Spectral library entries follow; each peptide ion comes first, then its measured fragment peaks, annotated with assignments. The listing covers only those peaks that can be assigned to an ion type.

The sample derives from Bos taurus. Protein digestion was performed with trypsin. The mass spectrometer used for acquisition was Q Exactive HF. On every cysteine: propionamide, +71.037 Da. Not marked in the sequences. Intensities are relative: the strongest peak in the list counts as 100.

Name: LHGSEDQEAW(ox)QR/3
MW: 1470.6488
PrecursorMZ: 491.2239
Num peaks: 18
102.055 71 immonium E
110.071 16 immonium H
159.092 20 immonium W
175.119 100 y1
251.149 64 b2
286.152 25 y2-17
303.178 53 y2
320.141 21 b6^2+
408.691 12 y6-17^2+
487.242 88 y3-18
505.252 57 y3
506.240 14 b5-18
524.245 26 b5
576.289 83 y4
639.275 47 b6
705.336 23 y5
767.329 39 b7
896.368 15 b8
Confidence in the match: probable